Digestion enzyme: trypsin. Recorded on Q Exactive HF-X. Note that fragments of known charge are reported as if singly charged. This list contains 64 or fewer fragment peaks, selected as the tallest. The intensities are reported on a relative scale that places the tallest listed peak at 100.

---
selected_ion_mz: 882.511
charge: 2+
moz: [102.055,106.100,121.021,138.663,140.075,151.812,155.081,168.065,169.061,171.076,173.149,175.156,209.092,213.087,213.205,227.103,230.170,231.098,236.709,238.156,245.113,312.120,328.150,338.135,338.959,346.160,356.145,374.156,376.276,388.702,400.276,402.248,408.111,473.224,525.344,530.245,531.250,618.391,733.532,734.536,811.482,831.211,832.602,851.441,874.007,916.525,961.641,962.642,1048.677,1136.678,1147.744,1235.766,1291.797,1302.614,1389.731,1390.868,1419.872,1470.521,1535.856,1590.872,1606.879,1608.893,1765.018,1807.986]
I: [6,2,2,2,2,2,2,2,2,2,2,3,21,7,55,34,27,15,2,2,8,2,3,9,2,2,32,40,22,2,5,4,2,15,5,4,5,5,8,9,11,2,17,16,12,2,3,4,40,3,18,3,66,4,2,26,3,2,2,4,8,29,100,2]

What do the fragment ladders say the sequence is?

In neutral form, the 2+ precursor at m/z 882.511 has a mass of 1763.007 Da.

y fragments, read from the C-terminus, starting with one water and one proton (19.018):
y1 376.276: +357.258 = K(+229.16)
y2 733.532: +357.256 = K(+229.16)
y3 832.602: +99.070 = V
y4 961.641: +129.039 = E
y5 1048.677: +87.036 = S
y6 1147.744: +99.067 = V
y8 1291.797: +144.053 = a gap consistent with G + S
y9 1390.868: +99.071 = V
From the final y ion to the whole peptide (MH+): 373.15 = an unassigned stretch

Take a proton (1.007) as the start and read the b series from the N-terminus:
b2 245.113: +244.106 = a gap consistent with F + P, or L/I + M, or M(+15.99) + P
b3 374.156: +129.043 = E
b4 473.224: +99.068 = V
b5 530.245: +57.021 = G

From b 530.245, y 1147.744 and the neutral mass: 87.03 = S

Partial sequence: <gap 244.106>EVGSVSEVK[TMT6plex]K[TMT6plex].

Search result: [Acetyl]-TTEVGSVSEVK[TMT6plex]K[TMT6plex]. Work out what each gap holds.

Gap 244.106 -> [Acetyl]-TT (244.106)
The peptide's calculated mass is 1763.008 Da.

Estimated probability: 99%
What each peak is: y8+ = 1291.797; y5+ = 1048.677; b3+ = 374.156; b2-H2O+ = 227.103; b3-H2O+ = 356.145; tag ion = 230.170; y9+ = 1390.868; y1+ = 376.276; y6+ = 1147.744; y3+ = 832.602; int. TE = 231.098; b4+ = 473.224; y2+ = 733.532; b2+ = 245.113; int. TE-H2O = 213.087; Imm-E = 102.055; b5+ = 530.245; y4+ = 961.641; a3+ = 346.160